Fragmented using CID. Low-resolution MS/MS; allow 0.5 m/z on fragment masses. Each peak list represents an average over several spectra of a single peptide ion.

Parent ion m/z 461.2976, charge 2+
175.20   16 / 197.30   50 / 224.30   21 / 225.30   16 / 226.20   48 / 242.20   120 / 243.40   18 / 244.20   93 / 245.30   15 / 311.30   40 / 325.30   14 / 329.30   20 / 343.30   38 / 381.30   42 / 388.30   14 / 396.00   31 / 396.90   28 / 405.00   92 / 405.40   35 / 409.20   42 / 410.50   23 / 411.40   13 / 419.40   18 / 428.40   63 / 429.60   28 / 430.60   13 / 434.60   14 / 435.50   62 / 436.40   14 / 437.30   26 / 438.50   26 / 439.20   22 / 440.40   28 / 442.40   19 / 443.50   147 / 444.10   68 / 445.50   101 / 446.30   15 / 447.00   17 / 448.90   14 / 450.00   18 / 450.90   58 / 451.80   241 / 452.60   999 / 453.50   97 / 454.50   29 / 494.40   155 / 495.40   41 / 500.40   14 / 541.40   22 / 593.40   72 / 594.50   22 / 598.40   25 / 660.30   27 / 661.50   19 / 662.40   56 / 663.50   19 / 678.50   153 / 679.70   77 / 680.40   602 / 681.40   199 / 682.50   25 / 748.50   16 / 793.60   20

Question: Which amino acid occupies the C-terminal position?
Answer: Lysine (K)

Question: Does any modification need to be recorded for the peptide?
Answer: None.

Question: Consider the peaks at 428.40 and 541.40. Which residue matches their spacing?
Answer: The gap equals 113.00 and corresponds to leucine or isoleucine (L/I), which has a residue mass of 113.08.

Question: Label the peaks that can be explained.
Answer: 244.20 y2+ +PK | 381.30 y3+ +H | 494.40 y4+ +L | 593.40 y5+ +V | 680.40 y6+ +S | 405.00 y7++ +K | 242.20 b2+ +LK | 329.30 b3+ +S | 428.40 b4+ +V | 541.40 b5+ +L | 678.50 b6+ +H | 226.20 y2-H2O+ | 662.40 y6-H2O+ | 224.30 b2-H2O+ | 311.30 b3-H2O+ | 452.60 prec-H2O++ | 495.40 y4+ isotope | 594.50 y5+ isotope | 681.40 y6+ isotope

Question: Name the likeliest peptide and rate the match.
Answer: LKSVLHPK
Probability: 99%
Close rivals: nothing close

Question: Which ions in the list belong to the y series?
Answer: y2, y3, y4, y5, y6 and y7.

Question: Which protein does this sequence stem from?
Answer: Cytochrome P450 2C6 (Cyp2c6, P05178), residues 458 to 465.